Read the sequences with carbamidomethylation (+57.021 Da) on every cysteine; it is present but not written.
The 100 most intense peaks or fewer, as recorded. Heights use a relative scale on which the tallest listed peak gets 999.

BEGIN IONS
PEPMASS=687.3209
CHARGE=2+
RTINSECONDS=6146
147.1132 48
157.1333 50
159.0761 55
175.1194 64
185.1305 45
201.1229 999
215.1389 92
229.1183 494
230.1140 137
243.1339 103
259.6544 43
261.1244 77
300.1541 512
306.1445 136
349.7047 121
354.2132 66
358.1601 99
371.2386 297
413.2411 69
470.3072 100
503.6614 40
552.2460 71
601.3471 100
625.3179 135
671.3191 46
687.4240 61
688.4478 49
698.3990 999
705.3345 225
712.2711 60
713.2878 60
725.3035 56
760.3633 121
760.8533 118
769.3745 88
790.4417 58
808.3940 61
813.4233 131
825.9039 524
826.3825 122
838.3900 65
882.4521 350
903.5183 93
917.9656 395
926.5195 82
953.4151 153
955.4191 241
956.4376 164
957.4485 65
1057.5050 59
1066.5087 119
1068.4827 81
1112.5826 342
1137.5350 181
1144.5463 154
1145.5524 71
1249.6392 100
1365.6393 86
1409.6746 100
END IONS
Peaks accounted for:
955.4191: y7+
306.1445: b3+
826.3825: y6+
1068.4827: b9+
175.1194: y1+
713.2878: y5+
159.0761: b2+
First choice: TGFLEIDEYMR
Conf.: 0.90
Mods: none
Elemental formula: C61H92N14O20S
Calculated monoisotopic mass: 1372.6333 Da
Error: -4.4 ppm
Explained intensity: 8%
Bonds covered: 7 of 10
Measured neutral mass: 1372.627 Da
Order not fixed by the main ion series: T1-G2, D7-Y9

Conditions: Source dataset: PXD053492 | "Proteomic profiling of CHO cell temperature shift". Sampled organism(s): Cricetulus griseus. The sample was digested using trypsin. Note that the data were acquired on Orbitrap Eclipse with HCD fragmentation.